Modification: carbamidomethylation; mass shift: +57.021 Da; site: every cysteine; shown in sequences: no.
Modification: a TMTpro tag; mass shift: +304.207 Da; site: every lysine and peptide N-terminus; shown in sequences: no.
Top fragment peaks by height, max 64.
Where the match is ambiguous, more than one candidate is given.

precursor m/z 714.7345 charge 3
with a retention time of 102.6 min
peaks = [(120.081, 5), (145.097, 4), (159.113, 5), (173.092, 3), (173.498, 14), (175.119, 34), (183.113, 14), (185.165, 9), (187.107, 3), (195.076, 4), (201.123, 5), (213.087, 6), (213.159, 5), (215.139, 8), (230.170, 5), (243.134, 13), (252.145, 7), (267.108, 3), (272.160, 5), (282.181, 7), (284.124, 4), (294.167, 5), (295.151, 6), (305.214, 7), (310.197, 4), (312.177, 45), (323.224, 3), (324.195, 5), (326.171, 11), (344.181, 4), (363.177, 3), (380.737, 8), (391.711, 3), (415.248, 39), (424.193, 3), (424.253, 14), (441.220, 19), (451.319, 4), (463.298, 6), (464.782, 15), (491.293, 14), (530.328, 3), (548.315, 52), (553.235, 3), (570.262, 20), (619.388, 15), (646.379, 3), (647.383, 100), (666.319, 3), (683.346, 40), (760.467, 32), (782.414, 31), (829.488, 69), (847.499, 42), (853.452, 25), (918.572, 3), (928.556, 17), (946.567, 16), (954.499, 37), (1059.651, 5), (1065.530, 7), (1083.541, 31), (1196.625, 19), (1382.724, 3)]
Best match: WGVLSVLETAVLEEHR
Confidence: 99%
Modified residues: only the fixed ones; Share of listed intensity explained: 84%; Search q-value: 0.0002; Protein: exo-alpha-sialidase (Neu4, A0ABK0LTJ9); Location: 95-110; Protein's organism: Rattus norvegicus; Measured neutral mass: 2141.182 Da; Residues whose order the peaks leave open: none
Peak identities:
TA-CO internal	145.097
SV-CO internal	159.113
TA internal	173.092
y1	175.119
LS-H2O internal	183.113
VL-CO internal	185.165
SV internal	187.107
LS internal	201.123
VL internal	213.159
LE-CO internal	215.139
LE internal	243.134
EH internal	267.108
TAV internal	272.160
y2-H2O	294.167
y2-NH3	295.151
tag ion	305.214
y2	312.177
LET-H2O internal	326.171
LET internal	344.181
y6^2	391.711
y3-NH3	424.193
y3	441.220
a1	463.298
b1	491.293
b2	548.315
y4-NH3	553.235
y4	570.262
a3	619.388
b3	647.383
y5-NH3	666.319
y5	683.346
b4	760.467
y6	782.414
b5-H2O	829.488
b5	847.499
y7	853.452
a6	918.572
b6-H2O	928.556
b6	946.567
y8	954.499
b7	1059.651
y9-H2O	1065.530
y9	1083.541
y10	1196.625
y12	1382.724

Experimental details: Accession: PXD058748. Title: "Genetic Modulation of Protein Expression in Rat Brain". The sample was sourced from Rattus norvegicus. Conditions of this sample: material: whole brain. The peptides result from digestion with trypsin. MS instrument: Orbitrap Fusion | fragmentation: HCD.